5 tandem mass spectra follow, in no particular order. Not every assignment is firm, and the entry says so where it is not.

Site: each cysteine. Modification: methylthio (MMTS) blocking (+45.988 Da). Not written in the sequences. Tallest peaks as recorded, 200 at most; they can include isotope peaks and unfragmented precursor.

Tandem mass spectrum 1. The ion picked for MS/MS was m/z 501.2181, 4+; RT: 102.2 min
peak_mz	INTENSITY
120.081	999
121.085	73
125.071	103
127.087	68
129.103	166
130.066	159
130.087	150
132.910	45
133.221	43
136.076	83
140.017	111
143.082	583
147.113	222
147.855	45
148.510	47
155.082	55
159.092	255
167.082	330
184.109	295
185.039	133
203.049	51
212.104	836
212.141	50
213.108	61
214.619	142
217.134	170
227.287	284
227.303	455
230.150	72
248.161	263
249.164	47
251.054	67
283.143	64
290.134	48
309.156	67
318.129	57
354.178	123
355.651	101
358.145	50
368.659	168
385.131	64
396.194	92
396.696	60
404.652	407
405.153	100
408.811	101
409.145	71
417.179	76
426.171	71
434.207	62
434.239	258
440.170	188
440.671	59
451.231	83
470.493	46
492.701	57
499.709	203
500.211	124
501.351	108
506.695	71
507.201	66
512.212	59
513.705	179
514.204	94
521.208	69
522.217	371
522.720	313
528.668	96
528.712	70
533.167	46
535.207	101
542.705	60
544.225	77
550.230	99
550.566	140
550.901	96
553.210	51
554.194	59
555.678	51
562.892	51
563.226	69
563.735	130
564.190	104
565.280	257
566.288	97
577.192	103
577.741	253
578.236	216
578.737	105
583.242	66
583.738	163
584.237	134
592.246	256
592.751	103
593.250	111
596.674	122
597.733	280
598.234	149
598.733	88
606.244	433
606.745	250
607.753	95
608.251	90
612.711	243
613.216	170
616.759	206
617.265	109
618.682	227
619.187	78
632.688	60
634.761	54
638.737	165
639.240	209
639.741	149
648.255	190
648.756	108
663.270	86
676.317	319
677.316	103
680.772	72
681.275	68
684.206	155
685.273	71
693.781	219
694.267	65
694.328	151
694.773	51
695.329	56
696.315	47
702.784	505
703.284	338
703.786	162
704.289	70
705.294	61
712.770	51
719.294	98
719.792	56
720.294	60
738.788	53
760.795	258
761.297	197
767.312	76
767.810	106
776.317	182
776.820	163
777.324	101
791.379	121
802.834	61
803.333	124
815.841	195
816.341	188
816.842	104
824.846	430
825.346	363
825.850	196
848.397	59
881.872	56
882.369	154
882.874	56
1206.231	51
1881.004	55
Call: AAPNPFGDAFQGPEMWTK plus a calcium ion in place of two protons (+37.947 Da), site not determined [highly likely]
Matched peaks: 120.081 [imm F] | 143.082 [b2] | 702.784 [y12^2+] | 824.846 [y14^2+] | 825.346 [y14^2+ iso1] | 703.284 [y12^2+ iso1] | 676.317 [y5-H2O] | 248.161 [y2] | 434.239 [y3] | 565.280 [y4] | 159.092 [imm W] | 147.113 [y1] | 693.781 [y12-H2O^2+] | 825.850 [y14^2+ iso2] | 815.841 [y14-H2O^2+] | 816.341 [y14-H2O^2+ iso1] | 776.317 [y13^2+] | 129.103 [y1-H2O] | 776.820 [y13^2+ iso1] | 703.786 [y12^2+ iso2] | 694.328 [y5] | 130.087 [y1-NH3] | 354.178 [b4] | 791.379 [y6] | 767.810 [y13-NH3^2+] | 816.842 [y14-H2O^2+ iso2] | 125.071 [b2-H2O] | 677.316 [y5-H2O iso1] | 777.324 [y13^2+ iso2] | 566.288 [y4 iso1] | 396.194 [y6^2+] | 451.231 [b5] | 544.225 [internal PEMW] | 767.312 [y13-H2O^2+] | 121.085 [imm F iso1] | 230.150 [y2-H2O] | 704.289 [y12^2+ iso3] | 309.156 [internal PNP] | 694.267 [y12-NH3^2+] | 283.143 [y4^2+] | 434.207 [b5-NH3] | 396.696 [y6^2+ iso1] | 848.397 [y7] | 695.329 [y5 iso1] | 881.872 [y15^2+] | 694.773 [y12-NH3^2+ iso1] | 358.145 [internal PEM] | 212.141 [a3] | 249.164 [y2 iso1]

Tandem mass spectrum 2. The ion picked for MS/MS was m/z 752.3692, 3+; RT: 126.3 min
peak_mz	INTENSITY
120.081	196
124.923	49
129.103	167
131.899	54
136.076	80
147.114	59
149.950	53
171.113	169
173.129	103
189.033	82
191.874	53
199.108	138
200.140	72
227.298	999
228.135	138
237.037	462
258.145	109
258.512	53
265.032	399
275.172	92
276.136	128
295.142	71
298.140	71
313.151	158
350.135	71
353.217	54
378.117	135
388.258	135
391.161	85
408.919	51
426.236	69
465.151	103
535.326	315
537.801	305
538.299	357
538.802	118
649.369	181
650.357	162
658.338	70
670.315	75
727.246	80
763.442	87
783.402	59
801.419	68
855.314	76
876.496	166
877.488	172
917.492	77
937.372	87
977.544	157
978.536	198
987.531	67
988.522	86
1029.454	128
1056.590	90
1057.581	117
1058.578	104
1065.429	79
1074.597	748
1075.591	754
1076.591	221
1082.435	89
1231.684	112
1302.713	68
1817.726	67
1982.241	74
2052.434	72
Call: DCLSN(+0.98)FQVAGVPTNINFLQK [about even]; DCLSNFQVAGVPTNIN(+0.98)FLQK [about even]
Localization is not certain.
Matched peaks, assuming the first: 1075.591 [y9 iso1] | 1074.597 [y9] | 237.037 [a2] | 265.032 [b2] | 538.299 [y9^2+ iso1] | 535.326 [y4] | 537.801 [y9^2+] | 1076.591 [y9 iso2] | 120.081 [imm F] | 649.369 [y5] | 171.113 [internal VA] | 129.103 [y1-H2O] | 876.496 [y7] | 313.151 [internal PTN] | 977.544 [y8] | 228.135 [internal QV] | 199.108 [internal PT] | 378.117 [b3] | 388.258 [y3] | 276.136 [internal FQ] | 538.802 [y9^2+ iso2] | 1057.581 [y9-NH3] | 258.145 [y2-NH3] | 1058.578 [y9-NH3 iso1] | 465.151 [b4] | 275.172 [y2] | 1056.590 [y9-H2O] | 1082.435 [b10] | 391.161 [internal N(+0.98)FQ] | 727.246 [b6] | 200.140 [internal QV-CO] | 295.142 [internal PTN-H2O] | 350.135 [internal SN(+0.98)F] | 426.236 [internal PTNI] | 987.531 [y18-NH3^2+] | 147.114 [y1]

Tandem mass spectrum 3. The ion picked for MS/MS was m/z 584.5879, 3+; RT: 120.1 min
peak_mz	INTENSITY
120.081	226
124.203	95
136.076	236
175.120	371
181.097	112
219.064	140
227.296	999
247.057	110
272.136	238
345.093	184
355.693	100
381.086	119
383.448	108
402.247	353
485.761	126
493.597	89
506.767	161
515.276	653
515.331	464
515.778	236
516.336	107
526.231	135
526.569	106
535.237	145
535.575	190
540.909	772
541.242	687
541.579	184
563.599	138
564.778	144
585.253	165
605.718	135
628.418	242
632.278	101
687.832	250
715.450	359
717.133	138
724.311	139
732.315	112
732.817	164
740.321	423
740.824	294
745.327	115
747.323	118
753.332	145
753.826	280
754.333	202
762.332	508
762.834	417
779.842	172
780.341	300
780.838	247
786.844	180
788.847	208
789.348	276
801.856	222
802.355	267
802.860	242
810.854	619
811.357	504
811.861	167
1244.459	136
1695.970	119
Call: MPCTEDYLSLILNR with a calcium ion in place of two protons (+37.947 Da) (unlocalised) [highly likely]
Matched peaks: 540.909 [y13^3+] | 541.242 [y13^3+ iso1] | 810.854 [y13^2+] | 762.332 [y12^2+] | 811.357 [y13^2+ iso1] | 515.331 [y4] | 762.834 [y12^2+ iso1] | 175.120 [y1] | 715.450 [y6] | 402.247 [y3] | 753.826 [y12-NH3^2+] | 802.355 [y13-NH3^2+] | 687.832 [y11^2+] | 628.418 [y5] | 802.860 [y13-NH3^2+ iso1] | 272.136 [y2-NH3] | 136.076 [imm Y] | 801.856 [y13-H2O^2+] | 754.333 [y12-NH3^2+ iso1] | 541.579 [y13^3+ iso2] | 811.861 [y13^2+ iso2] | 753.332 [y12-H2O^2+] | 516.336 [y4 iso1]

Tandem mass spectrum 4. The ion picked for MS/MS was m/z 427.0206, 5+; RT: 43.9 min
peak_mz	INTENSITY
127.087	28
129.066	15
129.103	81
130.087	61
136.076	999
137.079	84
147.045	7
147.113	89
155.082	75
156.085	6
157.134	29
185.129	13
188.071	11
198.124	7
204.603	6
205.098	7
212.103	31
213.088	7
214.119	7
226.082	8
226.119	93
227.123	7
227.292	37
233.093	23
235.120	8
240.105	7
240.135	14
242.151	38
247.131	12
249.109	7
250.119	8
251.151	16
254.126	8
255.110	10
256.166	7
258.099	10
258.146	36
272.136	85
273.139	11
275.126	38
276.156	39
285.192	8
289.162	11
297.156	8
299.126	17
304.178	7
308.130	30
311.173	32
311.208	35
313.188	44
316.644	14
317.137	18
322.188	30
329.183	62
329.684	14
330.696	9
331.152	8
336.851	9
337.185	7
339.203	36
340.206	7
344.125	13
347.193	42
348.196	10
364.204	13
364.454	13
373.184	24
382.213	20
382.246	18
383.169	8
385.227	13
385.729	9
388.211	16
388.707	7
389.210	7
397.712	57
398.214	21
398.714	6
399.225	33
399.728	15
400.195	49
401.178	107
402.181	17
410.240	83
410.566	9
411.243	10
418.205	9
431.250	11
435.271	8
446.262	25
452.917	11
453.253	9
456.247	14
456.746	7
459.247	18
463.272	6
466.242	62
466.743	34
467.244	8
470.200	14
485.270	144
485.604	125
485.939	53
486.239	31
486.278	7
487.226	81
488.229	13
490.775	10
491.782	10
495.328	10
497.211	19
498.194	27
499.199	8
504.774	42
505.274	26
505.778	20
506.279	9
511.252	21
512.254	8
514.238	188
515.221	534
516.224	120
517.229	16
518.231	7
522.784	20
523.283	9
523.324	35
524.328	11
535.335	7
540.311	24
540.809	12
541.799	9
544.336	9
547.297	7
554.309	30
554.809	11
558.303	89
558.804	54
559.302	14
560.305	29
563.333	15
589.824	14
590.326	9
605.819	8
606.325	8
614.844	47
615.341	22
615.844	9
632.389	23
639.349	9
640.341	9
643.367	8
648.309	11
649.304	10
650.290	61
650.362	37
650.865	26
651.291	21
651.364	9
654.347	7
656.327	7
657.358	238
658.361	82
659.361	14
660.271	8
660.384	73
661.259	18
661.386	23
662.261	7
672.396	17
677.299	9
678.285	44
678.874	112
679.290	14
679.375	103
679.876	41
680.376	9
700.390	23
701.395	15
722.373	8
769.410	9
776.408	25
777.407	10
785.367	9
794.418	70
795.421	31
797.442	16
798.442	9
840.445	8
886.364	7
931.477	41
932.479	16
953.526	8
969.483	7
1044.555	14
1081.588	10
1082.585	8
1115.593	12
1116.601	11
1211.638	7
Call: RDQN(+0.98)YPGAIAIHHPNVAEK [more likely than not]; RDQ(+0.98)NYPGAIAIHHPNVAEK [less likely]
Localization is not certain.
Matched peaks, assuming the first: 136.076 [imm Y] | 515.221 [b4] | 657.358 [y6] | 485.270 [y14^3+] | 485.604 [y14^3+ iso1] | 516.224 [b4 iso1] | 678.874 [y13^2+] | 679.375 [y13^2+ iso1] | 226.119 [internal PGA] | 558.303 [y10^2+] | 147.113 [y1] | 272.136 [b2] | 137.079 [imm Y iso1] | 410.240 [internal PGAIA] | 658.361 [y6 iso1] | 487.226 [a4] | 129.103 [y1-H2O] | 155.082 [internal PG] | 794.418 [y7] | 329.183 [y6^2+] | 466.242 [y8^2+] | 650.290 [a5] | 130.087 [y1-NH3] | 397.712 [y7^2+] | 558.804 [y10^2+ iso1] | 485.939 [y14^3+ iso2] | 400.195 [b3] | 614.844 [y11^2+] | 678.285 [b5] | 313.188 [internal GAIA] | 347.193 [y3] | 679.876 [y13^2+ iso2] | 931.477 [y8] | 276.156 [y2] | 275.126 [internal HH] | 242.151 [internal GAI] | 650.362 [y12^2+] | 258.146 [y2-H2O] | 339.203 [internal PGAI] | 523.324 [internal PGAIAI] | 466.743 [y8^2+ iso1] | 311.173 [internal PNV] | 212.103 [internal PN] | 795.421 [y7 iso1] | 322.188 [internal AIH] | 157.134 [internal AI-CO] | 560.305 [y5] | 127.087 [internal PG-CO] | 498.194 [b4-NH3] | 650.865 [y12^2+ iso1] | 776.408 [y7-H2O] | 446.262 [y4] | 615.341 [y11^2+ iso1] | 511.252 [internal PNVAE] | 651.291 [a5 iso1] | 398.214 [y7^2+ iso1] | 522.784 [y9^2+] | 497.211 [b4-H2O] | 459.247 [internal AIHH] | 661.259 [b5-NH3] | 517.229 [b4 iso2] | 251.151 [internal IH] | 932.479 [y8 iso1] | 388.211 [internal IHH] | 129.066 [internal GA] | 329.684 [y6^2+ iso1] | 659.361 [y6 iso2] | 679.290 [b5 iso1] | 559.302 [y10^2+ iso2] | 1044.555 [y9] | 488.229 [a4 iso1] | 185.129 [internal AI] | 247.131 [internal HH-CO] | 1115.593 [y10] | 452.917 [y13^3+] | 1116.601 [y10 iso1] | 524.328 [internal PGAIAI iso1] | 273.139 [b2 iso1] | 255.110 [b2-NH3] | 777.407 [y7-H2O iso1] | 348.196 [y3 iso1] | 411.243 [internal PGAIA iso1] | 615.844 [y11^2+ iso2] | 523.283 [y9^2+ iso1] | 639.349 [y6-H2O] | 453.253 [y13^3+ iso1] | 680.376 [y13^2+ iso3] | 651.364 [y12^2+ iso2] | 467.244 [y8^2+ iso2] | 606.325 [y11-NH3^2+] | 435.271 [internal IAIH] | 235.120 [internal HP] | 254.126 [b2-H2O] | 660.271 [b5-H2O] | 512.254 [internal PNVAE iso1] | 383.169 [b3-NH3] | 499.199 [b4-NH3 iso1] | 388.707 [y7-H2O^2+] | 662.261 [b5-NH3 iso1] | 227.123 [internal PGA iso1] | 256.166 [internal AIA] | 518.231 [b4 iso3] | 486.278 [y14^3+ iso3] | 886.364 [b8-NH3] | 249.109 [b4-H2O^2+] | 389.210 [y7-H2O^2+ iso1] | 214.119 [internal NV] | 340.206 [internal PGAI iso1] | 156.085 [internal PG iso1] | 398.714 [y7^2+ iso2]

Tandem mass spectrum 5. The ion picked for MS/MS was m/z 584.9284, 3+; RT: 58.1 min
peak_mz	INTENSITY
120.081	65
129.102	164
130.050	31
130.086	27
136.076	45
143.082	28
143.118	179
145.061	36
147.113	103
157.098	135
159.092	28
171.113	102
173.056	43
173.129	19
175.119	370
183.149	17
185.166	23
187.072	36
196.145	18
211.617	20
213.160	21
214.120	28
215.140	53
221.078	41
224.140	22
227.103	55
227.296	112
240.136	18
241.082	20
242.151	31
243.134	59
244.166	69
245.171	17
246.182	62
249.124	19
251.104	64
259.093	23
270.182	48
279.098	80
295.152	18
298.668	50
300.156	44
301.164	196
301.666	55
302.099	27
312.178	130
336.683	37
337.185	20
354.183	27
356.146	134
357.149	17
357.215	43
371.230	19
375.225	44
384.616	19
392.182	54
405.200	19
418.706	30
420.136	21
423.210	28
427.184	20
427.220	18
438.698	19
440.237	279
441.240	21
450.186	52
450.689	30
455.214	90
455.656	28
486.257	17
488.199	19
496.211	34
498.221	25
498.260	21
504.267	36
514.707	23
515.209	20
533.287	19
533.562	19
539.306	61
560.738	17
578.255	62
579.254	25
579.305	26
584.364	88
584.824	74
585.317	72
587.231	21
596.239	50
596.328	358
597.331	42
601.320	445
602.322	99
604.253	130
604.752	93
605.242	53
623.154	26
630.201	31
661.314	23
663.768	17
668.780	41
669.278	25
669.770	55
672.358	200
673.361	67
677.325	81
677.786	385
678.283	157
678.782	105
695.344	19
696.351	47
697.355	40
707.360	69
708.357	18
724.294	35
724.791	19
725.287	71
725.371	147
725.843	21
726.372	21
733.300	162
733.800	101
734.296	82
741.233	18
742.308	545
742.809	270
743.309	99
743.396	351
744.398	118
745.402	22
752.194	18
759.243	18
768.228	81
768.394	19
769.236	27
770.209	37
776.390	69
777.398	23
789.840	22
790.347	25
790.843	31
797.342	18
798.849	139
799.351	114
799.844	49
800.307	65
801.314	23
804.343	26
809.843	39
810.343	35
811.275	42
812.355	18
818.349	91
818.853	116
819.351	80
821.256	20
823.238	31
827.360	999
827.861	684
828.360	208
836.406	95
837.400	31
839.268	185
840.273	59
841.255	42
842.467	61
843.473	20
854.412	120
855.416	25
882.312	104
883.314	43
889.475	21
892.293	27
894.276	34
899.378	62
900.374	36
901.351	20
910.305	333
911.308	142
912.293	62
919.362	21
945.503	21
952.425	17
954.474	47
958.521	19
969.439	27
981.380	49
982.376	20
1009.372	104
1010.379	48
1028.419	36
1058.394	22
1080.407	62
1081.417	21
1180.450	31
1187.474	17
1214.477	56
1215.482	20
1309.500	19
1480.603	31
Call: VGIEFSEDEEGVQHR, carrying a sodium ion in place of a proton (+21.982 Da) at an undetermined site [highly likely]
Matched peaks: 827.360 [y14^2+] | 827.861 [y14^2+ iso1] | 742.308 [y12^2+] | 677.786 [y11^2+] | 175.119 [y1] | 596.328 [y5] | 440.237 [y3] | 742.809 [y12^2+ iso1] | 828.360 [y14^2+ iso2] | 143.118 [internal GI-CO] | 129.102 [a2] | 733.300 [y12-H2O^2+] | 678.283 [y11^2+ iso1] | 725.371 [y6] | 798.849 [y13^2+] | 157.098 [b2] | 312.178 [y2] | 604.253 [y10^2+] | 854.412 [y7] | 818.853 [y14-NH3^2+] | 799.351 [y13^2+ iso1] | 678.782 [y11^2+ iso2] | 171.113 [internal GI] | 733.800 [y12-H2O^2+ iso1] | 743.309 [y12^2+ iso2] | 836.406 [y7-H2O] | 604.752 [y10^2+ iso1] | 818.349 [y14-H2O^2+] | 734.296 [y12-H2O^2+ iso2] | 819.351 [y14-NH3^2+ iso1] | 707.360 [y6-H2O] | 120.081 [imm F] | 899.378 [b8] | 539.306 [y4] | 243.134 [internal IE] | 1214.477 [b11] | 215.140 [internal IE-CO] | 298.668 [y5^2+] | 270.182 [b3] | 300.156 [internal GIE] | 597.331 [y5 iso1] | 668.780 [y11-H2O^2+] | 187.072 [internal EG] | 1028.419 [b9] | 900.374 [b8 iso1] | 496.211 [y8^2+] | 790.843 [b14^2+ iso2] | 418.706 [y7-H2O^2+] | 423.210 [y3-NH3] | 354.183 [y6-H2O^2+] | 579.305 [y5-NH3] | 790.347 [b14^2+ iso1] | 855.416 [y7 iso1] | 669.278 [y11-H2O^2+ iso1] | 259.093 [internal EE] | 789.840 [b14^2+] | 441.240 [y3 iso1] | 726.372 [y6 iso1] | 1215.482 [b11 iso1] | 241.082 [internal EE-H2O] | 708.357 [y6-H2O iso1] | 295.152 [y2-NH3] | 560.738 [y9^2+]

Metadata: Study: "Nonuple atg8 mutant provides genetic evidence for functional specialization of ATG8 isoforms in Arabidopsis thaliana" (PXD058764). This sample is of Arabidopsis thaliana origin. Seedlings in ½ MS or nitrogen-free ½ MS overnight, 50 µM biotin 1 h; streptavidin pull-down, on-bead trypsin digestion; nanoLC C18 120 min gradient, Orbitrap Exploris 480 DDA with FAIMS (CV −45/−60/−75 V). The sample: strain: Col-0; material: seedlings, 7-day-old; extract: streptavidin pull-down of biotinylated proteins, on-bead trypsin digest. Proteolysis was carried out with trypsin. MS2 spectra: HCD, acquired on Orbitrap Exploris 480.